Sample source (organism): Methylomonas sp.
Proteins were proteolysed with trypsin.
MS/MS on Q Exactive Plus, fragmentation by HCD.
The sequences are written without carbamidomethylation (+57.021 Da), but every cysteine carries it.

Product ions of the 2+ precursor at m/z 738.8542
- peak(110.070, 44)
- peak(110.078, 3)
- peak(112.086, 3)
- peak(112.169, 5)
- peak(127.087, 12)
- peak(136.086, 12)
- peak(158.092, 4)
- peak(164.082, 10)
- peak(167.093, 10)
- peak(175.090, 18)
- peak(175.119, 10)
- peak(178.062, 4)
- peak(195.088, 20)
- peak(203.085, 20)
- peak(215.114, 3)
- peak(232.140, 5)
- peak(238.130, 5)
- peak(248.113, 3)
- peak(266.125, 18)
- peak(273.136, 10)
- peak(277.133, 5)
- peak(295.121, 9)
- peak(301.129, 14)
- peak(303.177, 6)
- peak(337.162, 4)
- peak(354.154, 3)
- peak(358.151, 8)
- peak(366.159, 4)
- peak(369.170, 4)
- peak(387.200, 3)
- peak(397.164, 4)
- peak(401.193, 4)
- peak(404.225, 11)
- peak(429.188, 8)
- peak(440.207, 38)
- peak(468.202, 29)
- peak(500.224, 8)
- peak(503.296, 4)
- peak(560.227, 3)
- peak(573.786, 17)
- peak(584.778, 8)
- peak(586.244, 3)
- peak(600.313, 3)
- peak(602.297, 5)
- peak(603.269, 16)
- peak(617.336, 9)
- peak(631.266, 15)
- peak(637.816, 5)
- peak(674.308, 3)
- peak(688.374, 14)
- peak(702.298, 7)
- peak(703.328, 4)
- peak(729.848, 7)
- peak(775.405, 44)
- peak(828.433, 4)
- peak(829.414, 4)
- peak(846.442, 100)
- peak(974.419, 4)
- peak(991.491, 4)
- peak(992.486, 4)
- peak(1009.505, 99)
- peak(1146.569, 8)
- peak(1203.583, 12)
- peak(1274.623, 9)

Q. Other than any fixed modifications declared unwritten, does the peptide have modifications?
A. No, none.

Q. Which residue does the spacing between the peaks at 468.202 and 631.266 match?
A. Observed 163.064, residue mass 163.063, matched to tyrosine (Y).

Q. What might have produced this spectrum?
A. AMAGHYASANVTAGR
How sure: 0.99
Close rivals: none in contention

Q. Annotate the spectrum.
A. 846.442 -> y9; 1009.505 -> y10; 110.070 -> immonium H; 775.405 -> y8; 440.207 -> a5; 468.202 -> b5; 203.085 -> b2; 195.088 -> internal GH; 266.125 -> internal AGH; 175.090 -> a2; 573.786 -> y11++; 603.269 -> a6; 631.266 -> b6; 688.374 -> y7; 301.129 -> internal HY; 1203.583 -> y12; 404.225 -> y4; 175.119 -> y1; 167.093 -> internal GH-CO; 273.136 -> internal HY-CO; 1274.623 -> y13; 617.336 -> y6; 1146.569 -> y11; 429.188 -> internal AGHY; 358.151 -> internal GHY; 702.298 -> b7; 729.848 -> precursor-H2O++; 303.177 -> y3; 602.297 -> y12++; 232.140 -> y2; 637.816 -> y13++; 992.486 -> y10-NH3; 828.433 -> y9-H2O; 974.419 -> b10; 503.296 -> y5; 158.092 -> y1-NH3; 397.164 -> internal MAGH; 991.491 -> y10-H2O; 829.414 -> y9-NH3; 674.308 -> a7; 387.200 -> y4-NH3; 215.114 -> y2-NH3; 600.313 -> y6-NH3; 112.086 -> immonium R-NH3